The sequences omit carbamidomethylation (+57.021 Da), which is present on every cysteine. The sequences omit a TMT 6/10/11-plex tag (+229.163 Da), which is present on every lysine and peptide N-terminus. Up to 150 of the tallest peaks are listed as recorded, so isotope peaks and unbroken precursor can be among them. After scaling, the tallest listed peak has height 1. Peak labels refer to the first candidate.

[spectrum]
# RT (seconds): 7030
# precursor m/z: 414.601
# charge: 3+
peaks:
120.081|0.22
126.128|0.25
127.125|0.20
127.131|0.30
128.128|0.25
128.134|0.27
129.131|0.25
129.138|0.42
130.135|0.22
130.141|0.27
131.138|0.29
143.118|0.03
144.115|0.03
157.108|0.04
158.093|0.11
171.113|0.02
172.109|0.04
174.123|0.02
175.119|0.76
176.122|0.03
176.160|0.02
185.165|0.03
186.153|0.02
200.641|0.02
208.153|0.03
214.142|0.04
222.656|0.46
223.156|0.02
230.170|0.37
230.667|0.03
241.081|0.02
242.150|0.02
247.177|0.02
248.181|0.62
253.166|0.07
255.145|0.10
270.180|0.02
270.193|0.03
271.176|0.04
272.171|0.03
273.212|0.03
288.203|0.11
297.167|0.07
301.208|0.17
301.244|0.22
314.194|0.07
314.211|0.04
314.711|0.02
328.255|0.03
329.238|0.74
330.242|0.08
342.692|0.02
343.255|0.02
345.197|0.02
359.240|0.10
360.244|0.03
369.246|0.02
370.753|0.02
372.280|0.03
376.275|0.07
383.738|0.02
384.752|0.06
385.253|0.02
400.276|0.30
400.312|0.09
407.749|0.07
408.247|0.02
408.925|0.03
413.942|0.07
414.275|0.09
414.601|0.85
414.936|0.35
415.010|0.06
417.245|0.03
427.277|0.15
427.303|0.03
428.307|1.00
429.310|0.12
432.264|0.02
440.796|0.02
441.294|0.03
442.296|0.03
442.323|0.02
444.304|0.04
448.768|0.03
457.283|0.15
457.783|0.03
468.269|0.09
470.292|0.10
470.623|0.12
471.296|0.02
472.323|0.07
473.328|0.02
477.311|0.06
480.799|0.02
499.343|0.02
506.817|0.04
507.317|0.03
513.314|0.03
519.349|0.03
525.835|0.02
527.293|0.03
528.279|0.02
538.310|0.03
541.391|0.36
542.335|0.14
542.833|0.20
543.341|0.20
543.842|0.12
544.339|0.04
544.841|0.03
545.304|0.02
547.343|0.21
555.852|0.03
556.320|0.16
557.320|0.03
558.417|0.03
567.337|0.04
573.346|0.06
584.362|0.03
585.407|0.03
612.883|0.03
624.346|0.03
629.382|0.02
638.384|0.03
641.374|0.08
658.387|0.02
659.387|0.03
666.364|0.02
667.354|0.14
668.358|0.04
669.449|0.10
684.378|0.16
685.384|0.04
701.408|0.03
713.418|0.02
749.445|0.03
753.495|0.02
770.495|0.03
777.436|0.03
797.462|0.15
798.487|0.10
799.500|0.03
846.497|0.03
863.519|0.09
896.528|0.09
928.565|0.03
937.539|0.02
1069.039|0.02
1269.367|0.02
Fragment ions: tag reporter (126.128), tag reporter (127.125), tag reporter (127.131), tag reporter (128.128), tag reporter (128.134), tag reporter (129.131), tag reporter (129.138), tag reporter (130.135), tag reporter (130.141), tag reporter (131.138), y1-H2O (157.108), y1-NH3 (158.093), y1 (175.119), y1 isotope (176.122), y3-NH3++ (214.142), y3++ (222.656), y3++ isotope (223.156), intact tag (230.170), int(LQ) (242.150), int(LR) (270.193), a1 (301.244), y2-NH3 (314.194), b1 (329.238), b1 isotope (330.242), y5-NH3++ (342.692), a2 (400.312), y6++ (407.749), y6++ isotope (408.247), precursor-NH3+++ (408.925), precursor+++ (414.601), precursor+++ isotope (414.936), y3-NH3 (427.277), b2 (428.307), b2 isotope (429.310), y3 (444.304), y7-NH3++ (448.768), y7++ (457.283), y7++ isotope (457.783), int(QELR) (527.293), b3 (541.391), y4-NH3 (556.320), y4-NH3 isotope (557.320), y4 (573.346), b4 (669.449), y5-NH3 (684.378), y5-NH3 isotope (685.384), y5 (701.408), a5 (770.495), y6-NH3 (797.462), b5 (798.487), y7-NH3 (896.528)
Sequence: VVLQELRR
Probability: 99%
Modifications: only the fixed ones
Matched intensity: 64%
Neutral mass: 1240.781 Da
Residues the ladder does not order: L6-R7

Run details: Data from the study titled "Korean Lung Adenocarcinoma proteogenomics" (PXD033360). The sample comes from Homo sapiens. Recorded for this sample: material: lung tissue; clinical group: never-smoker lung adenocarcinoma without EGFR or ALK alteration; extract: tryptic peptides, high-pH reversed-phase fraction, global proteome; fraction: 15. Digestion enzyme: trypsin. The fragmentation method was HCD, and the measurements were made on Q Exactive.